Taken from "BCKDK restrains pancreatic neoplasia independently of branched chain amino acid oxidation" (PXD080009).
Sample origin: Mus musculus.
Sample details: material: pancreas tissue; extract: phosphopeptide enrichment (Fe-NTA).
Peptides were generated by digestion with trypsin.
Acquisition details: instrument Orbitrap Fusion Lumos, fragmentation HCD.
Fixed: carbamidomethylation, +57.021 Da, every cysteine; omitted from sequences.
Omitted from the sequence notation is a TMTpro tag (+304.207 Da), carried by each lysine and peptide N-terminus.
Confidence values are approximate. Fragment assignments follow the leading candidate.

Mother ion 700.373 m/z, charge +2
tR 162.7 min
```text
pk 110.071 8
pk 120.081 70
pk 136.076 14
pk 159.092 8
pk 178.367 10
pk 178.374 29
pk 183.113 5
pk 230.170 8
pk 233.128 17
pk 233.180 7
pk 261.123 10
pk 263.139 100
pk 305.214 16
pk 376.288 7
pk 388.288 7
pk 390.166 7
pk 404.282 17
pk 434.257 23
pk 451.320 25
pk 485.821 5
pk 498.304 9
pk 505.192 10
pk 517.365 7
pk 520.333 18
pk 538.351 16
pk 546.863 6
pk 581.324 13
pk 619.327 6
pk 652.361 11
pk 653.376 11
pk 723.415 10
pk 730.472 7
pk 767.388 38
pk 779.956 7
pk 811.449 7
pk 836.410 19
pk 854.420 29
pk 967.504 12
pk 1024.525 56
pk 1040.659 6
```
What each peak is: y2 +PF 263.139, b1 +E 434.257, b2 +F 581.324, b3 +A 652.361, b4 +D 767.388, b5 +S 854.420, b6 +L 967.504, b7 +G 1024.525, b5-18 836.410, imm(F) 120.081, cleaved tag 305.214
Ranked matches: {"EFADSLGIPF": 0.99}
Formula: C60[13C]7H99N11[15N]2O19 | Explained intensity: 56% | Bonds covered: 8 of 9 | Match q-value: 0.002 | From protein: Ras-related protein Rab-1A (Rab1a, P62821) | Protein positions: 141-150 | Organism: Mus musculus | Measured neutral mass: 1398.731 Da | Stretches of unproven order: P9-F10